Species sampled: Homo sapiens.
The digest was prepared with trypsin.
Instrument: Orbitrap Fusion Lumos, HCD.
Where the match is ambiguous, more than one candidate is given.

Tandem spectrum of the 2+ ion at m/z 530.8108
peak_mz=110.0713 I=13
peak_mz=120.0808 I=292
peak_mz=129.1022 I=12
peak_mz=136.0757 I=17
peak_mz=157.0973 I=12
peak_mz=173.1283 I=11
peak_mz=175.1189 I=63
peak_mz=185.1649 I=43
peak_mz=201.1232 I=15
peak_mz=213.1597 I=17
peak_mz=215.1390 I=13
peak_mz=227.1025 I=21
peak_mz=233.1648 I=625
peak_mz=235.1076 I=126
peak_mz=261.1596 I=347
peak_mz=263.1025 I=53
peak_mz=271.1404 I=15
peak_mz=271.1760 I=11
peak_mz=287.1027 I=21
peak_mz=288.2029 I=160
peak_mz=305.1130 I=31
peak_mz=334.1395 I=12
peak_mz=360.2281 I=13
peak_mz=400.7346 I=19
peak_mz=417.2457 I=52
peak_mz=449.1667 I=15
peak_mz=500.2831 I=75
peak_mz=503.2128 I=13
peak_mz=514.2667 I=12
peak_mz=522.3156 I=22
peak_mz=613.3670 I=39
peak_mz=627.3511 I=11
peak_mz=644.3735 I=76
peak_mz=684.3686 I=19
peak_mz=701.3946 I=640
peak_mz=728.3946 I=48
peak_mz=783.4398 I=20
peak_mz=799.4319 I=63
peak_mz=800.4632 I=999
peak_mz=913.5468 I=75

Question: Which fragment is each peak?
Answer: 175.1189 y_1, 288.2029 y_2, 701.3946 y_6, 800.4632 y_7, 400.7346 y_7(2+), 913.5468 y_8, 261.1596 b_2, 360.2281 b_3, 417.2457 b_4, 644.3735 b_6, 271.1760 y_2-NH3, 684.3686 y_6-NH3, 783.4398 y_7-NH3, 514.2667 b_5-NH3, 627.3511 b_6-NH3, 233.1648 a_2, 129.1022 VG-CO internal, 157.0973 VG internal, 185.1649 LV-CO internal, 213.1597 LV internal, 271.1404 VGN internal, 120.0808 imm. F

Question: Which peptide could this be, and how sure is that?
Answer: FLVGNLEIR, probability 99%

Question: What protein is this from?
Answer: Cartilage intermediate layer protein 1 (CILP, O75339), residues 729 to 737.

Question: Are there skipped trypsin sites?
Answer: No, none.

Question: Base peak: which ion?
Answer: Identity of m/z 800.4632: y_7 - the last 7 residues (VGNLEIR), charge 1+.

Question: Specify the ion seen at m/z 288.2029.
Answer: That's y_2 at m/z 288.2029, in other words the last 2 residues (IR), charge 1+.